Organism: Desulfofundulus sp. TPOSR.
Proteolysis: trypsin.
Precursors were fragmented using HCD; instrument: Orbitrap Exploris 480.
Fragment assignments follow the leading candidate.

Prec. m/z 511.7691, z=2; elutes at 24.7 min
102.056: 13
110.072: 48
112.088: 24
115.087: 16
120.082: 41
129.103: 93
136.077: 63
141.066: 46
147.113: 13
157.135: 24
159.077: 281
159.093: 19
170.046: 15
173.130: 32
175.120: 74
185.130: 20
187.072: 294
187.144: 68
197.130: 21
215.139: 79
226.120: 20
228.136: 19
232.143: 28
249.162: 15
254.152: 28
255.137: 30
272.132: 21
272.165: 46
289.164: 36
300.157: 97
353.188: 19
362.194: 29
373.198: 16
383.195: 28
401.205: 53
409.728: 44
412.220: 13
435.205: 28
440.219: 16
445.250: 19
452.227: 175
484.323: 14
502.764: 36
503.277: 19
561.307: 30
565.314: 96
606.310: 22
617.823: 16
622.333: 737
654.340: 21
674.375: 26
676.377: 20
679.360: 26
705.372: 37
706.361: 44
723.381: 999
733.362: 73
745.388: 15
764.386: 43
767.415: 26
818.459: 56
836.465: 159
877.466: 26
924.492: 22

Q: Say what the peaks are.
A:
112.088,Imm-R-NH3
136.077,Imm-Y
157.135,AL-CO internal
159.077,a2
175.120,y1
185.130,AL internal
187.072,b2
187.144,LT-CO internal
197.130,LT-H2O internal
215.139,LT internal
289.164,y2
300.157,b3
353.188,y6-H2O 2+
362.194,y6 2+
383.195,b4-H2O
401.205,b4
409.728,y7-H2O 2+
435.205,y3-NH3
440.219,b5-H2O
445.250,y8-H2O 2+
452.227,y3
502.764,prec-H2O 2+
565.314,y4
622.333,y5
705.372,y6-H2O
706.361,y6-NH3
723.381,y6
818.459,y7-H2O
836.465,y7

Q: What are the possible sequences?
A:
1) DALTGLYNR: 0.99

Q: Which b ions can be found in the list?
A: b2, b3 and b4.

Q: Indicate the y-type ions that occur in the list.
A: y1, y2, y3, y4, y5, y6 and y7.